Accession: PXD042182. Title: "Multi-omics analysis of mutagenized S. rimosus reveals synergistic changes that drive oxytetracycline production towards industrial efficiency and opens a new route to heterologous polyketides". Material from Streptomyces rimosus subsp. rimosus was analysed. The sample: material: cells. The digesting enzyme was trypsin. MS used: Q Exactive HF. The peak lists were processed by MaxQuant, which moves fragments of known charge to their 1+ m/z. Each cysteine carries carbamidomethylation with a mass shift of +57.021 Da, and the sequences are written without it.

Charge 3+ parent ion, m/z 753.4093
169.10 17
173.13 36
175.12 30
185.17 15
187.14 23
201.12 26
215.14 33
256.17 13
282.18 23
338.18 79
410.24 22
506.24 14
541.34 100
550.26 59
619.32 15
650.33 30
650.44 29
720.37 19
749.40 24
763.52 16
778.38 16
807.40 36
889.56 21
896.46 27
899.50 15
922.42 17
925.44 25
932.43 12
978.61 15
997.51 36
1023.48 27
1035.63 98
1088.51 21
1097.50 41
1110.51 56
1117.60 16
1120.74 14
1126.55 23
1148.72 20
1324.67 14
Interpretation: RPLVAILSGAGISTDSGIPDYR
Match confidence: 99%
Modified residues: none
Chemical formula: C99H164N28O32
Error: -0.3 ppm
Intensity explained: 50%
From protein: protein acetyllysine N-acetyltransferase (cobB2, A0ABY3YWA5)
Residues: 17-38
Taxon: Streptomyces rimosus
Annotation:
internal LS-CO: 173.13
y1: 175.12
internal LS: 201.12
y2: 338.18
y4: 550.26
b6: 650.44
y6: 720.37
b7: 763.52
y7: 807.40
b9-H2O: 889.56
y8: 922.42
b10: 978.61
y9: 1023.48
b11: 1035.63
y10: 1110.51
b12: 1148.72